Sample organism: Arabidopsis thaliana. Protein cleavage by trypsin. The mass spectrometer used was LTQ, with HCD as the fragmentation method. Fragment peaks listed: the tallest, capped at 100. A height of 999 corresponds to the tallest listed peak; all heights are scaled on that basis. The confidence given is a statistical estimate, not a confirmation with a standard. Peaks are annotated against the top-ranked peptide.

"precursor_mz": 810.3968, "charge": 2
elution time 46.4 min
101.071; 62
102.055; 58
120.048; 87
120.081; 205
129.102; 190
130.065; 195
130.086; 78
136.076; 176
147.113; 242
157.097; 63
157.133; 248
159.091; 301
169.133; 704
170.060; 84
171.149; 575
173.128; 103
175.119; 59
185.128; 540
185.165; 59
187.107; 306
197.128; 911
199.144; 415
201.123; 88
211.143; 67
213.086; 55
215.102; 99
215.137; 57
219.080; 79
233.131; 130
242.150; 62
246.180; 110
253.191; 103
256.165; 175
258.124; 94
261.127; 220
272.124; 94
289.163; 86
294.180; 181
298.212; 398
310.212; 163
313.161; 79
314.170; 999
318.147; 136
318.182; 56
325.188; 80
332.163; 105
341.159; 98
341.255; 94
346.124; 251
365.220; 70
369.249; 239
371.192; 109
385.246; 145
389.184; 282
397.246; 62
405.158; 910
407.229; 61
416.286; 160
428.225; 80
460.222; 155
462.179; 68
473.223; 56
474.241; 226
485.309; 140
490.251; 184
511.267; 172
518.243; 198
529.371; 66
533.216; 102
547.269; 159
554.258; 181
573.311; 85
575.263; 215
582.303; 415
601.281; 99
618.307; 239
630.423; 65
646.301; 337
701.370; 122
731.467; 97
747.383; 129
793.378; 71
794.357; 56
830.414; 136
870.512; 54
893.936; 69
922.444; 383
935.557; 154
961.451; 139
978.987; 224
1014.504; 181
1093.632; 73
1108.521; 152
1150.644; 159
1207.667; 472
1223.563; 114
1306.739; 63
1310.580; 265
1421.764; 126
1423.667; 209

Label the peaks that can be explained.
immonium Q 101.071, immonium E 102.055, immonium F 120.081, a(2) 169.133, y(1) 175.119, b(2) 197.128, y(3) 289.163, b(3) 310.212, a(4) 369.249, b(4) 397.246, y(5) 474.241, y(6) 573.311, y(7) 701.370, y(8) 830.414, y(9) 961.451, y(10) 1108.521, y(11) 1223.563, y(12) 1310.580, y(13) 1423.667

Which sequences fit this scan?
1. PVISDFMEQVGQGGR (0.99)

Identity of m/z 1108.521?
Identity of m/z 1108.521: y(10) - the last 10 residues (FMEQVGQGGR), charge 1+.

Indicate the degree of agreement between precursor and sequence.
By calculation the m/z is 810.3959, which means an error of +1.1 ppm.

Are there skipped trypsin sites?
No missed cleavages.